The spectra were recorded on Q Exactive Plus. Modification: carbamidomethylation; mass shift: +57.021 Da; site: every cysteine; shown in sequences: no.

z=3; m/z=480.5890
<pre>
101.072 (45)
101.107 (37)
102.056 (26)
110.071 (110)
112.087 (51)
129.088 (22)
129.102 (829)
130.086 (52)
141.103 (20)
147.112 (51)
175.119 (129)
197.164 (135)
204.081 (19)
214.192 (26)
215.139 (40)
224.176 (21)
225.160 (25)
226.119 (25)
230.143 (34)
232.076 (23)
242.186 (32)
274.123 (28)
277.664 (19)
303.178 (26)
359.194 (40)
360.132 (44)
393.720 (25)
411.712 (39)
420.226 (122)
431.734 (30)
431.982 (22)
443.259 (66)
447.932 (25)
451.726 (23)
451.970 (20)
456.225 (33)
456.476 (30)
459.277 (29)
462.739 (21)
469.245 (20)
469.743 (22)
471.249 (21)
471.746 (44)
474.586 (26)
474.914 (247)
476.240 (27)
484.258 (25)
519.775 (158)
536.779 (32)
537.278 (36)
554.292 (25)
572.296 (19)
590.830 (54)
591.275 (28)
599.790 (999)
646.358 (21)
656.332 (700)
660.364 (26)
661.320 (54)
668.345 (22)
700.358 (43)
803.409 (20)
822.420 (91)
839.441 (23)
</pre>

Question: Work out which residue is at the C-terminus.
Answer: R (arginine).

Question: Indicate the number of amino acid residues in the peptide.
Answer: 12 amino acid residues.

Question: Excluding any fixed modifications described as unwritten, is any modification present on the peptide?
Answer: No modification to report.

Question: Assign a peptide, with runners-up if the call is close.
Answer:
1. KICAQPGPERQR	confident, 99%

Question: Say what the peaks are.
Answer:
  175.12 y1
  303.18 y2
  459.28 y3
  230.14 y3++
  839.44 y7
  420.23 y7++
  484.26 y8++
  519.78 y9++
  599.79 y10++
  656.33 y11++
  242.19 b2
  668.35 y5-NH3
  822.42 y7-NH3
  411.71 y7-NH3++
  591.28 y10-NH3++
  224.18 b2-H2O
  225.16 b2-NH3
  456.23 b4-NH3
  101.11 a1
  214.19 a2
  474.59 p-H2O+++
  474.91 p-NH3+++
  204.08 int CA-CO
  226.12 int QP
  232.08 int CA
  274.12 int IC
  360.13 int CAQ
  537.28 int PGPER
  101.07 Q immonium
  102.06 E immonium
  112.09 R-NH3 immonium

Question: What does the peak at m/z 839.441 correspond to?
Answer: For m/z 839.441, the assignment is y7: the last 7 residues (PGPERQR), charge 1+.